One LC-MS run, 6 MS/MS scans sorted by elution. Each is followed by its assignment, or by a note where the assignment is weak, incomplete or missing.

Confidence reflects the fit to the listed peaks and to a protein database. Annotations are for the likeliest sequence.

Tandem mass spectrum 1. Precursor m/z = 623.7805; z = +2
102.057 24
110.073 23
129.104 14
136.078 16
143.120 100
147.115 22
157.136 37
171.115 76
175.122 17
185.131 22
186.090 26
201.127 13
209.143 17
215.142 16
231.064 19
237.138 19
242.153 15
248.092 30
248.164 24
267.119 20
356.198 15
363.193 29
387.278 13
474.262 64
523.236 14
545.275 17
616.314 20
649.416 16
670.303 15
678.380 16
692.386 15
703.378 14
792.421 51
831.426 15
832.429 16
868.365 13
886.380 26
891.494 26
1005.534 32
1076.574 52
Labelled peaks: 248.092 = y2 | 523.236 = b5 | 670.303 = b6 | 886.380 = b8 | 231.064 = y2-NH3 | 868.365 = b8-H2O | 102.057 = a1 | 110.073 = H immonium
Candidate peptides:
1. EHANAFSELND, probability 0.60

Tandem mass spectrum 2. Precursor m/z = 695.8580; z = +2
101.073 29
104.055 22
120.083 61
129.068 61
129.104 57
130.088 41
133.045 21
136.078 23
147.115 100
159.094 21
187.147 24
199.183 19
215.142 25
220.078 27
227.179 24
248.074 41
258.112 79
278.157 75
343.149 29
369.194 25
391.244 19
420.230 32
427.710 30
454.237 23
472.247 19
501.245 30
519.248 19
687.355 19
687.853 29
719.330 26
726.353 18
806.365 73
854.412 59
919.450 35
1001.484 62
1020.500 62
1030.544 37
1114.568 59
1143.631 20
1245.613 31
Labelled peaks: nothing assigned
Candidate peptides: no reliable match

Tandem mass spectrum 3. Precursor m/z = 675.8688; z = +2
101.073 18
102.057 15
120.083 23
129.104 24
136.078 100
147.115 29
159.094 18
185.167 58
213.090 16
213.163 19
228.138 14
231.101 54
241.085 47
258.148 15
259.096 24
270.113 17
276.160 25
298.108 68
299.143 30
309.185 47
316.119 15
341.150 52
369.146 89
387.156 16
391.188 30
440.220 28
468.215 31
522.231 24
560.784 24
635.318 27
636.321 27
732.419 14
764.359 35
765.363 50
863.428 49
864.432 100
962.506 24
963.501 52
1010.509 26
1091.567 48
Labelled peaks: 147.115 = y1 | 732.419 = y7 | 1010.509 = y9 | 213.163 = b2 | 185.167 = a2 | 136.078 = Y immonium
Candidate peptides:
1. VIQN[Deamidated]YNLMGVAK, probability 0.30

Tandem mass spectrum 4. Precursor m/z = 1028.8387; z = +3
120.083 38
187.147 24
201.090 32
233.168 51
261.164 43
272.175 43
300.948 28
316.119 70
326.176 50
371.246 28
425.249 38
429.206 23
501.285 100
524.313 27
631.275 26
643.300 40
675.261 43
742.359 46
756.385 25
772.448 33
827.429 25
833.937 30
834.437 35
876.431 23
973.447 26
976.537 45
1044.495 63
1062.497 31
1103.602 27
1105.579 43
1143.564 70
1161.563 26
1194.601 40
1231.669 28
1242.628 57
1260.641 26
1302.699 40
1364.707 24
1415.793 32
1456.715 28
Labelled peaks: 742.359 = y7 | 876.431 = y16++ | 201.090 = b2 | 316.119 = b3 | 429.206 = b4
Candidate peptides:
1. AEDIMALDMTELSSM[Oxidation]ADYILIAHGNSEK, probability 0.55

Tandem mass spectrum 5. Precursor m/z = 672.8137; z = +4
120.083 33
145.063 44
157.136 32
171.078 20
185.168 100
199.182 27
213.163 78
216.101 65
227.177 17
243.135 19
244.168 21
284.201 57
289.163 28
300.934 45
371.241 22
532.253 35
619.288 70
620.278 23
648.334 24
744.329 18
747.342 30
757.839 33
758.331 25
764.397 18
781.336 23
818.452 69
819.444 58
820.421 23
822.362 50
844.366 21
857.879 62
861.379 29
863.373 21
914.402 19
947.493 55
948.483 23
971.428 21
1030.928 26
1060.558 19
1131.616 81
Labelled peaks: 289.163 = y2 | 532.253 = y4 | 619.288 = y5 | 747.342 = y6 | 861.379 = y7 | 863.373 = y15++ | 1030.928 = y18++ | 145.063 = b2 | 216.101 = b3 | 844.366 = y7-NH3 | 120.083 = F immonium
Candidate peptides:
1. SGAIEGLGFMGVELDEALNQSNENR and a calcium ion in place of two protons (+37.947 Da), position not fixed by the fragments, probability 0.40

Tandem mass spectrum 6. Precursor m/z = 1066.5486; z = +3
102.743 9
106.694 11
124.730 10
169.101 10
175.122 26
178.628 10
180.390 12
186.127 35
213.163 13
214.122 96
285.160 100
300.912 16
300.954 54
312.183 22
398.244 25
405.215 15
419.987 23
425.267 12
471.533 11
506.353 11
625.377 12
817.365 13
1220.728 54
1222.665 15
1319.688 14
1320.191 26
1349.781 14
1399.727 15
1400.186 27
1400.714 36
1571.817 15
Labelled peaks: 175.122 = y1 | 312.183 = y2 | 425.267 = y3 | 1220.728 = y11 | 1349.781 = y12 | 1319.688 = y25++ | 214.122 = b2 | 285.160 = b3 | 398.244 = b4 | 186.127 = a2 | 1320.191 = y25++ 13C
Candidate peptides:
1. NVAIC[Carbamidomethyl]GGGDSAVDWALM[Oxidation]LEPIAQSVSLIHR isolated at M+2, probability 0.60
2. NVAIC[Carbamidomethyl]GGGDSAVDW[Oxidation]ALMLEPIAQSVSLIHR isolated at M+2, probability 0.25
Too few site-determining ions to place the modification firmly.

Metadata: Sample details: material: bacterial cells; medium: meat simulation medium; time: exponential growth phase. The proteins had been digested by trypsin. Spectra from Q Exactive HF-X, fragmentation method HCD.